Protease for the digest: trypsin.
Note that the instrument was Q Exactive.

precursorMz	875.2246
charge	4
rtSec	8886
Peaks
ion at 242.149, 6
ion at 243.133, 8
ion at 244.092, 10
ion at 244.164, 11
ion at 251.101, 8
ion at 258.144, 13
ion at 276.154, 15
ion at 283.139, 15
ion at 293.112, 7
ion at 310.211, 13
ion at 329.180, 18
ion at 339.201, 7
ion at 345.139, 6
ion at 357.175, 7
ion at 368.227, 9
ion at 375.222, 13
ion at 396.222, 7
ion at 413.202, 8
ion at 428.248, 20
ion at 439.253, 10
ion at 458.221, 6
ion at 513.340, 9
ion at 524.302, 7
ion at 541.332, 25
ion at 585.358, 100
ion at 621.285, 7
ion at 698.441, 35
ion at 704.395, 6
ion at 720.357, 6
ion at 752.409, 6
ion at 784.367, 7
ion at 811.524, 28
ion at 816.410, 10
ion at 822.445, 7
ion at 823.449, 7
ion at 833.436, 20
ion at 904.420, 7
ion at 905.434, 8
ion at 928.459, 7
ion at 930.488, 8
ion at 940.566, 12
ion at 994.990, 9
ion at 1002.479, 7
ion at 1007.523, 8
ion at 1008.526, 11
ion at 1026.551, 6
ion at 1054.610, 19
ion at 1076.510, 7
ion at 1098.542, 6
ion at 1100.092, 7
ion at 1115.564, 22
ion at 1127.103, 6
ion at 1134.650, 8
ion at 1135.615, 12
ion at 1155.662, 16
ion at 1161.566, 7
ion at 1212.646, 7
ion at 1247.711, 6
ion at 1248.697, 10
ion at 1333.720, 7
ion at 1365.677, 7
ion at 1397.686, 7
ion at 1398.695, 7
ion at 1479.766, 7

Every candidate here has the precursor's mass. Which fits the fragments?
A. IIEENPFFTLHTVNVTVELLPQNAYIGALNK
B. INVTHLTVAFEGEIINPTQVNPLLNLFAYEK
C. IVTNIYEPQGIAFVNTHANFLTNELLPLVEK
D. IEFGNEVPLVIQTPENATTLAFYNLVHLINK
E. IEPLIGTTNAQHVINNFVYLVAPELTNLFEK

Final answer: C, IVTNIYEPQGIAFVNTHANFLTNELLPLVEK.

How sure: 99%
Peaks accounted for: 242.149 -> int GIA | 243.133 -> int EL | 244.092 -> int NE | 258.144 -> y(2)-H2O | 276.154 -> y(2) | 283.139 -> int PQG | 293.112 -> int YE | 310.211 -> int PLV | 329.180 -> int TNI | 345.139 -> int TNE | 357.175 -> int NEL | 375.222 -> y(3) | 396.222 -> int PQGI | 428.248 -> b(4) | 439.253 -> int PLVE | 458.221 -> int LTNE | 513.340 -> a(5) | 524.302 -> b(5)-NH3 | 541.332 -> b(5) | 585.358 -> y(5) | 698.441 -> y(6) | 704.395 -> b(6) | 811.524 -> y(7) | 816.410 -> b(7)-NH3 | 833.436 -> b(7) | 930.488 -> b(8) | 940.566 -> y(8) | 1026.551 -> y(18)++ | 1054.610 -> y(9) | 1098.542 -> b(10)-NH3 | 1100.092 -> y(19)++ | 1115.564 -> b(10) | 1127.103 -> y(20)-NH3++ | 1135.615 -> y(20)++ | 1155.662 -> y(10)